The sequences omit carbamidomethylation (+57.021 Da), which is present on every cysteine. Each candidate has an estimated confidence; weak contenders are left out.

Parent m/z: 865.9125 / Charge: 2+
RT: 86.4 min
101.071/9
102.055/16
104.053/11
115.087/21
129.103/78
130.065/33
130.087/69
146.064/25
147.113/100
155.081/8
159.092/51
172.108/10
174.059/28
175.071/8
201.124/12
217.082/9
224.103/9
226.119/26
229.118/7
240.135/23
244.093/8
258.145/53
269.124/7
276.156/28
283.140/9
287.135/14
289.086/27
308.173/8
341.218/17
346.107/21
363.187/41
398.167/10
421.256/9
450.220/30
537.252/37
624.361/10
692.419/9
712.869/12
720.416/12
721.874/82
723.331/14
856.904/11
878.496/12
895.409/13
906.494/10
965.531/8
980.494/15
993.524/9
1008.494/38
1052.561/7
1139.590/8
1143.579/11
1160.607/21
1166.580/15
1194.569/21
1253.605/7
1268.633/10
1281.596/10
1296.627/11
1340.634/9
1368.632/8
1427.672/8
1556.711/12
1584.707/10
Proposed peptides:
1) [Acetyl]-MDGPQPRALWSSSEK: 99%
Calculated mass: 1729.8094 Da
Matched intensity: 78%
Protein match: Sulfotransferase 2B1 (Sult2b1, O35400)
Residues: 1-15
Species: Mus musculus
Peak annotations:
- 101.071: Imm-Q
- 102.055: Imm-E
- 104.053: Imm-M
- 129.103: y1-18
- 130.087: y1-17
- 146.064: a1
- 147.113: y1
- 155.081: internal-GP
- 159.092: Imm-W
- 174.059: b1
- 175.071: internal-SS
- 217.082: internal-SE
- 226.119: internal-PQ
- 258.145: y2-18
- 276.156: y2
- 283.140: internal-GPQ
- 289.086: b2
- 346.107: b3
- 363.187: y3
- 398.167: internal-DGPQ
- 450.220: y4
- 537.252: y5
- 624.361: internal-PRALW
- 712.869: y13-18^2
- 721.874: y13^2
- 723.331: y6
- 856.904: precursor-18^2
- 895.409: b8
- 980.494: a9
- 1008.494: b9
- 1143.579: y10-17
- 1160.607: y10
- 1166.580: a10
- 1194.569: b10
- 1253.605: a11
- 1281.596: b11
- 1340.634: a12
- 1368.632: b12
- 1556.711: a14
- 1584.707: b14

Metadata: Taxonomy: Mus musculus. Conditions of this sample: fraction: SAX fraction pH 11. Digest: trypsin. The fragmentation method was HCD.